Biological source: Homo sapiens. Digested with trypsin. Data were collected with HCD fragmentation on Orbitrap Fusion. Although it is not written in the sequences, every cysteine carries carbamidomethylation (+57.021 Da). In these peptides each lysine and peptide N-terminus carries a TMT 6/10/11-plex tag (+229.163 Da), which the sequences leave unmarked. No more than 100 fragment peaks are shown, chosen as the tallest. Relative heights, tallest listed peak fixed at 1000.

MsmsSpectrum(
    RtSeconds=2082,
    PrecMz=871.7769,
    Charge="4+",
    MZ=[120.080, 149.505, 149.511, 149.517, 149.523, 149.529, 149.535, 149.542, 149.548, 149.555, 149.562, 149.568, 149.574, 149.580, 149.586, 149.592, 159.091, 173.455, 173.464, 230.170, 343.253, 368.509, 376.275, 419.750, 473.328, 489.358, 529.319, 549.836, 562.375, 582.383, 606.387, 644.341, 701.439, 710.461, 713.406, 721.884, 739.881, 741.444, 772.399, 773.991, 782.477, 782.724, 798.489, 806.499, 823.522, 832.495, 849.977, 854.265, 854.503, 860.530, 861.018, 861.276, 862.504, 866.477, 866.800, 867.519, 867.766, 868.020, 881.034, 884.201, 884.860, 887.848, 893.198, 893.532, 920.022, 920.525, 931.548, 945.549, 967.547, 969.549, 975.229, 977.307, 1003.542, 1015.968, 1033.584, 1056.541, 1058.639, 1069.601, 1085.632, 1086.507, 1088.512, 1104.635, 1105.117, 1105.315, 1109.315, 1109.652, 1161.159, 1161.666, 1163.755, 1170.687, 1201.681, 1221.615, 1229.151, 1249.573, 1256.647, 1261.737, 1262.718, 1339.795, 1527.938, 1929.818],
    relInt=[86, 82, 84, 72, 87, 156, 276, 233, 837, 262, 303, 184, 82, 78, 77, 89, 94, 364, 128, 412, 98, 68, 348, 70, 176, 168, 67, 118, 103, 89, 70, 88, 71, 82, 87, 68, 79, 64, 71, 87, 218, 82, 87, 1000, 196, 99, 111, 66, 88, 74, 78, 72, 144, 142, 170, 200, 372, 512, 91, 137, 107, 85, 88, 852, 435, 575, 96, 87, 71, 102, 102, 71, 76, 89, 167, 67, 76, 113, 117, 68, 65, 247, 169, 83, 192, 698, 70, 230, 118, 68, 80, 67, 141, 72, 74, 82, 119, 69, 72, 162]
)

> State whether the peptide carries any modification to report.
No, nothing to report.

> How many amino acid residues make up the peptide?
It has 23 residues.

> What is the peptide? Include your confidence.
EKRPEAAQLLEDVQAALKPFSVK - 99%

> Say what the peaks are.
y1 (376.28) | y3 (562.38) | y5 (806.50) | y6 (1163.76) | y6++ (582.38) | y10++ (773.99) | y11++ (823.52) | y12++ (881.03) | y13++ (945.55) | y15++ (1058.64) | b5++ (549.84) | b9++ (741.44) | b11++ (862.50) | b12++ (920.02) | b13++ (969.55) | b14++ (1033.58) | b16++ (1104.64) | b17++ (1161.16) | b18++ (1339.80) | b18+++ (893.53) | y9-NH3++ (701.44) | parent-NH3++++ (867.52) | imm(F) (120.08) | cleaved tag (230.17) | parent-NH3++++ iso1 (867.77) | parent-NH3++++ iso2 (868.02) | b12++ iso1 (920.53)

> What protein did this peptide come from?
Cysteine--tRNA ligase, cytoplasmic (CARS1, P49589), residues 117 to 139.

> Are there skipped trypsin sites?
It contains 1, located after K2.

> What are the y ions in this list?
y1, y3, y5, y6, y10, y11, y12, y13 and y15.